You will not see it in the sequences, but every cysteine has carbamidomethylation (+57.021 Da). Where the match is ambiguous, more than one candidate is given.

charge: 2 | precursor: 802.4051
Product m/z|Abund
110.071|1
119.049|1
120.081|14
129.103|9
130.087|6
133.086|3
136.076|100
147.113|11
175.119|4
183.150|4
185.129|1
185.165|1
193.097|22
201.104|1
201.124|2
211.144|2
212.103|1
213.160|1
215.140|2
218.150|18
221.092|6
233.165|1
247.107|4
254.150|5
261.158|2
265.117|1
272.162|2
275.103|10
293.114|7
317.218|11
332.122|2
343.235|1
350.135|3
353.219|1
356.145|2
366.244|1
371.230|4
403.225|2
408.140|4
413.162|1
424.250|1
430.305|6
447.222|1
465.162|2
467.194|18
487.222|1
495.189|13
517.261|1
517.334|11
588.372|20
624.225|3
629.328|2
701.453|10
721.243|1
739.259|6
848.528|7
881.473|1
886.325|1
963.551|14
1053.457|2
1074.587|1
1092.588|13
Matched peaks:
120.08: Imm-F
129.10: y1-H2O
130.09: y1-NH3
136.08: Imm-Y
147.11: y1
185.13: internal IA
185.17: internal LV-CO
193.10: internal YG-CO
201.12: y2-NH3
213.16: internal LV
218.15: y2
221.09: internal YG
233.17: internal FI-CO
254.15: internal IAS-H2O
261.16: internal FI
265.12: internal YE-CO
272.16: internal IAS
275.10: b2-NH3
293.11: internal YE
317.22: y3
332.12: b3-NH3
350.14: internal GYE
371.23: internal ASLV
408.14: internal YED
430.31: y4
447.22: internal DFIA
465.16: internal GYED
495.19: b4-NH3
517.33: y5
588.37: y6
624.23: b5-NH3
701.45: y7
739.26: b6-NH3
848.53: y8
886.33: b7-NH3
963.55: y9
1074.59: y10-H2O
1092.59: y10
Sequence: QYGYEDFIASLVAK
Match confidence: 0.99
PTMs: none | Matched intensity: 85% | Cleavages seen: 10 of 13 | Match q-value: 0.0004 | Protein: T-complex protein 1 subunit theta (LOC118276309, A0A2H1VHH7) | Position in protein: 172-185 | Organism: Spodoptera frugiperda | Measured neutral mass: 1602.796 Da | Stretches of unproven order: Q1-Y4

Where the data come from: Species listed for the study: Spodoptera frugiperda and Trichoplusia ni. Sample conditions: strain: Sf21; material: cells; extract: tryptic peptides, high pH reversed-phase prefractionated; method: MaxQuant Andromeda peak list, HCD FTMS. The digest was prepared with trypsin. Processing: isotope clusters collapsed and converted to charge 1; other peaks left as measured.